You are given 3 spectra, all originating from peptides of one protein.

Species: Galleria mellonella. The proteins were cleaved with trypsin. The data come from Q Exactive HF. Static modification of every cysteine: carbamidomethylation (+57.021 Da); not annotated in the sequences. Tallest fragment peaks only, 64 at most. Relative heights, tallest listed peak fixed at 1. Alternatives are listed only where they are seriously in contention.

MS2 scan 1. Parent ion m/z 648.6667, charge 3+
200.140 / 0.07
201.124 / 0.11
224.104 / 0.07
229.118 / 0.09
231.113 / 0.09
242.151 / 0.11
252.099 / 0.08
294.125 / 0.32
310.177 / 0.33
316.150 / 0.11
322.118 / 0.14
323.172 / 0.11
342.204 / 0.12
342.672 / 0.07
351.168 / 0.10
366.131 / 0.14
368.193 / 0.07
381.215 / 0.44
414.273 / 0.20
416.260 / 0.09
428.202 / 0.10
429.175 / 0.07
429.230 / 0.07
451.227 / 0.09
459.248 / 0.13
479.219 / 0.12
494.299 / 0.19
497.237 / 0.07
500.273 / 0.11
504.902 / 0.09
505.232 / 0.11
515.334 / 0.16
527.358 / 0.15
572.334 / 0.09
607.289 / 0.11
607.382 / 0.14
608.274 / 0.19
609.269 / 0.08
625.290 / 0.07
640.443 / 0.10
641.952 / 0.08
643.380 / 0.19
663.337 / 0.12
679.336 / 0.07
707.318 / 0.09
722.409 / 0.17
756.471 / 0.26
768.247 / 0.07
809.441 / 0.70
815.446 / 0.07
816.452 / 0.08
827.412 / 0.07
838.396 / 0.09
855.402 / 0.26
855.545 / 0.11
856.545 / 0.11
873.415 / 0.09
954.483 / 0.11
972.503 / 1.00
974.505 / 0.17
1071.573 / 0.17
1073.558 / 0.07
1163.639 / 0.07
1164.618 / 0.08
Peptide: NGPVEGAFTVYSDLLAYK
P(correct): 99%
Matched peaks:
ion	m/z
TV internal	201.124
VE internal	229.118
b3-NH3+	252.099
y2+	310.177
SDL internal	316.150
DLL internal	342.204
b4-NH3+	351.168
YSD internal	366.131
b4+	368.193
y3+	381.215
y4+	494.299
b5+	497.237
b7-H2O+	607.289
y5+	607.382
b7-NH3+	608.274
b7+	625.290
y6+	722.409
y7+	809.441
b9-H2O+	855.402
b9+	873.415
y8+	972.503
y9+	1071.573

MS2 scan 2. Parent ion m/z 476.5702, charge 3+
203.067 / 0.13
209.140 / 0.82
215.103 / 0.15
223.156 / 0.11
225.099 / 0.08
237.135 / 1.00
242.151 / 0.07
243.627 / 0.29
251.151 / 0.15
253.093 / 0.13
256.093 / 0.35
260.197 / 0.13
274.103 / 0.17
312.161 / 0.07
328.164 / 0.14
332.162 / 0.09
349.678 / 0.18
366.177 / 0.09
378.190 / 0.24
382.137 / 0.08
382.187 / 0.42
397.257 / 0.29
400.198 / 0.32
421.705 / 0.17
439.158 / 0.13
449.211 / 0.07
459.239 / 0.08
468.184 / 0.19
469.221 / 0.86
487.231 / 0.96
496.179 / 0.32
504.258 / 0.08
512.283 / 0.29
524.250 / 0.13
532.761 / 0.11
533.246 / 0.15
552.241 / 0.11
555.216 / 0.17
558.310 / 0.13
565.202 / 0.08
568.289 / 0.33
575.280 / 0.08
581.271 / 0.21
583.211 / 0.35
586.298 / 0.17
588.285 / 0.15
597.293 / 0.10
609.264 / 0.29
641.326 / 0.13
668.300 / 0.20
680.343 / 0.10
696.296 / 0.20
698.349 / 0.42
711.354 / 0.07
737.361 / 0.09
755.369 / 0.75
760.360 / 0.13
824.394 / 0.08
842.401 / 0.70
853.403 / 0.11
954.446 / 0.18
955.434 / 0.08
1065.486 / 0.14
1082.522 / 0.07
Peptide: HVYSVSGGEDHIK
P(correct): 99%
Matched peaks:
ion	m/z
a2+	209.140
HI-CO internal	223.156
DH-CO internal	225.099
b2+	237.135
HI internal	251.151
DH internal	253.093
y2+	260.197
y5-H2O++	312.161
b6-H2O++	328.164
y6++	349.678
DHI internal	366.177
y7++	378.190
EDH internal	382.137
b3-H2O+	382.187
y3+	397.257
b3+	400.198
y8++	421.705
GEDH internal	439.158
a4+	459.239
b4-H2O+	469.221
b4+	487.231
y4+	512.283
b5-H2O+	568.289
b5+	586.298
y5+	641.326
y6-H2O+	680.343
y6+	698.349
y7-H2O+	737.361
y7+	755.369
y8-H2O+	824.394
y8+	842.401

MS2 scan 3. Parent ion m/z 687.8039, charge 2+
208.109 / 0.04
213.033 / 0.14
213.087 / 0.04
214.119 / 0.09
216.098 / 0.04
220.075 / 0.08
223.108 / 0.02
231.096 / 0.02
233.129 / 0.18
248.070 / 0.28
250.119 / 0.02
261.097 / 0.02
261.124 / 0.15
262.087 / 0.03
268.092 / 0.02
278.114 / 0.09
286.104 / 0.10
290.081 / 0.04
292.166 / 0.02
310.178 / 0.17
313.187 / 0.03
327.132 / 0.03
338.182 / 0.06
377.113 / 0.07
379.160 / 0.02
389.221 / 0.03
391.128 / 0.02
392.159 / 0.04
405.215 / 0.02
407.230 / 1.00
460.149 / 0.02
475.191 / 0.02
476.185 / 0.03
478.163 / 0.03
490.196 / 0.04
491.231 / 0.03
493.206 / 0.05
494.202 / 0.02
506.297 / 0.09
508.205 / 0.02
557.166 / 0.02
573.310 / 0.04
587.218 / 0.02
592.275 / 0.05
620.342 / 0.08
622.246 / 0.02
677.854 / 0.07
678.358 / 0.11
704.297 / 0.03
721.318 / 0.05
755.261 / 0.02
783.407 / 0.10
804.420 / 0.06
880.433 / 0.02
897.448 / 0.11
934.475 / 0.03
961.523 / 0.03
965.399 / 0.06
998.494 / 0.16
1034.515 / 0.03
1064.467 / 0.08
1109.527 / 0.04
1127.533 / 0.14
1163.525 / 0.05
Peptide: SCETNYNVPYK
P(correct): 99%
Matched peaks:
ion	m/z
ET-H2O internal	213.087
NV internal	214.119
TN internal	216.098
a2+	220.075
ET internal	231.096
PY-CO internal	233.129
b2+	248.070
NY-CO internal	250.119
PY internal	261.124
CE-CO internal	262.087
NY internal	278.114
CE internal	290.081
y2-H2O+	292.166
y2+	310.178
b3+	377.113
TNY internal	379.160
y3-H2O+	389.221
CET internal	391.128
NYN internal	392.159
y3+	407.230
b4-H2O+	460.149
b4+	478.163
y8-NH3++	491.231
TNYN internal	493.206
y4+	506.297
ETNY internal	508.205
y5+	620.342
b6+	755.261
y6+	783.407
y7-NH3+	880.433
y7+	897.448
y8+	998.494
y9-H2O+	1109.527
y9+	1127.533

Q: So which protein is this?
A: Cathepsin B (LOC113510551, A0A6J1WHG0).

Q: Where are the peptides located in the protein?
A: SCETNYNVPYK (214-224), HVYSVSGGEDHIK (232-244), NGPVEGAFTVYSDLLAYK (250-267).

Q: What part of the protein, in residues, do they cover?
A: Covered residues: 42/339 (12%).